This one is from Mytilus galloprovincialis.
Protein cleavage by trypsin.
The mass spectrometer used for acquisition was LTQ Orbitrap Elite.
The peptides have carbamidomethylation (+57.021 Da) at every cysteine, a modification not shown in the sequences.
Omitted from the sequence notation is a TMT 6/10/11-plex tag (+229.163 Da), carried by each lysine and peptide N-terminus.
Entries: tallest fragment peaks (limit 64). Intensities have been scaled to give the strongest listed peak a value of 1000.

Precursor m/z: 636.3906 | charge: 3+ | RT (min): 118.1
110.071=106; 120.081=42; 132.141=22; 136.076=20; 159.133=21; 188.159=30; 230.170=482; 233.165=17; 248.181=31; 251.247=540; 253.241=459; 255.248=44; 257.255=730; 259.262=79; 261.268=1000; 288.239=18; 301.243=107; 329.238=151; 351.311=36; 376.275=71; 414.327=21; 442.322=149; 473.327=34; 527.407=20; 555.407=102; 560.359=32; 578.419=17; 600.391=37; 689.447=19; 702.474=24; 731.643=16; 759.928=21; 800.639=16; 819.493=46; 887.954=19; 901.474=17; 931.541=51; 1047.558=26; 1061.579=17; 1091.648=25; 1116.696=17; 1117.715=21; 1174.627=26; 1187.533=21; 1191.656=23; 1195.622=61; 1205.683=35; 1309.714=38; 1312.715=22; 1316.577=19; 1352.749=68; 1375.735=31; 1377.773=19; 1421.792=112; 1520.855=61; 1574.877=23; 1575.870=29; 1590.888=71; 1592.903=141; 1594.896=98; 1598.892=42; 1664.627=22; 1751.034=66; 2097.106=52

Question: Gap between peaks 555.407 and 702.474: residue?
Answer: The residue mass of phenylalanine (F) is 147.068, which matches the gap of 147.067.

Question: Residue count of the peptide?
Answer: The peptide is 10 residues long.

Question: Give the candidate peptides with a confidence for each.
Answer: VLLFNDENKK
Certainty: 0.99

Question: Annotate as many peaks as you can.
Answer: {"376.275": "y1", "1091.648": "y5", "1205.683": "y6", "1352.749": "y7", "329.238": "b1", "442.322": "b2", "555.407": "b3", "702.474": "b4", "931.541": "b6", "1174.627": "b8", "301.243": "a1", "414.327": "a2", "527.407": "a3", "120.081": "immonium F", "230.170": "intact tag"}

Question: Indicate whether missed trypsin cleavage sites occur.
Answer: Missed sites: 1, after K9.

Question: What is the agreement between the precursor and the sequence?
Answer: The mass error is +0.2 ppm, as the calculated m/z is 636.3905.

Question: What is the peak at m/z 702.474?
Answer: The ion observed at m/z 702.474 is b4. It represents the first 4 residues (VLLF), charge 1+.